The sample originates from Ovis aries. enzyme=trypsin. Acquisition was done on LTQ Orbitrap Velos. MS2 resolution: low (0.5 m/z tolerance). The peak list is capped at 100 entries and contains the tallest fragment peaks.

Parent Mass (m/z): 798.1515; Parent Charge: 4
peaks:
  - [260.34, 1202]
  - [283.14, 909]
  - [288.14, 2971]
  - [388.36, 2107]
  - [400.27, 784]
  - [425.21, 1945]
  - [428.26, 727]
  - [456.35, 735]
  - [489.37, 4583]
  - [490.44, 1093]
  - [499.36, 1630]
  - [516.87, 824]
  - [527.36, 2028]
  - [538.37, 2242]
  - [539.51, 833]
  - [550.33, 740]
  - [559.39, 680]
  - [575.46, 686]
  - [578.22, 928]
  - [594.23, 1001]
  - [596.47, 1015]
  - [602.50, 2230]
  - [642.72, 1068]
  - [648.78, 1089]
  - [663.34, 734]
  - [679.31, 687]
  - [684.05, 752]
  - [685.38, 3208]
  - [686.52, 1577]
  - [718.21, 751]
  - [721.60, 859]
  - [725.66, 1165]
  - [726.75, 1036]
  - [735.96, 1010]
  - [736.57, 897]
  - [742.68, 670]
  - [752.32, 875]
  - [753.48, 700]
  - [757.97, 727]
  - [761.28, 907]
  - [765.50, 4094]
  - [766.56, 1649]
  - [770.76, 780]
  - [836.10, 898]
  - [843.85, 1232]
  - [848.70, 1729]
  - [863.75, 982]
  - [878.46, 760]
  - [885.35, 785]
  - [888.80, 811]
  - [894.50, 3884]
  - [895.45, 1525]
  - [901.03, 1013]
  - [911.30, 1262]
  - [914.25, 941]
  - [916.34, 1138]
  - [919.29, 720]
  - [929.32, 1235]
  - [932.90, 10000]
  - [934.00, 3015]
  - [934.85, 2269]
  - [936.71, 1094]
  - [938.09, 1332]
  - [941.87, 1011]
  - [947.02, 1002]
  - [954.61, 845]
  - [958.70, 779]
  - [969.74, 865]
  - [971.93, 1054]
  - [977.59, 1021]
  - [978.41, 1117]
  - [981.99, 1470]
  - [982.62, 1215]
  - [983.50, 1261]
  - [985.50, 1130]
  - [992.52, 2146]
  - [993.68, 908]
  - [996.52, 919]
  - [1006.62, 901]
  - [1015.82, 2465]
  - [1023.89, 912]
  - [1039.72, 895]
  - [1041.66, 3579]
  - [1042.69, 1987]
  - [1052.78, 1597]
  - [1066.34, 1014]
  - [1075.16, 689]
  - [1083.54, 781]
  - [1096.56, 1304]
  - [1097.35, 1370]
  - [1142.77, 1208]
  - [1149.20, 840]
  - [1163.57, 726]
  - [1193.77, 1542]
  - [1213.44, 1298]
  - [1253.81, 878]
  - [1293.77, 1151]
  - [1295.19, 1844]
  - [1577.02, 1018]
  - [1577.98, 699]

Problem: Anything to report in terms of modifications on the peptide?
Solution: No, none.

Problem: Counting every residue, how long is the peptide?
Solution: 28 residues long.

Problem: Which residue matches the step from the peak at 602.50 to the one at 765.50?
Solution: The step is 163.00; tyrosine (Y) has residue mass 163.06 and matches it.

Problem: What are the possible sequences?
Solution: KSVEDLRNNVESVSQTSSSTFEYITQLK
Reliability: 99%

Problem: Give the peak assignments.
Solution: [(260.34, "y2"), (388.36, "y3"), (489.37, "y4"), (490.44, "y4 M+1"), (559.39, "b5"), (602.50, "y5"), (735.96, "b13 2+"), (765.50, "y6"), (766.56, "y6 M+1"), (894.50, "y7"), (895.45, "y7 M+1"), (992.52, "y26 3+"), (1041.66, "y8"), (1042.69, "y8 M+1"), (1075.16, "b20 2+"), (1142.77, "y9"), (1213.44, "b22 2+")]

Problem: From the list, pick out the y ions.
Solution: y2, y3, y4, y5, y6, y7, y8, y9 and y26.

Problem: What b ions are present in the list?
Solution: b5, b13, b20 and b22.

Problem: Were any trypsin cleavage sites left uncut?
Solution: 2, on the C-terminal side of K1 and R7.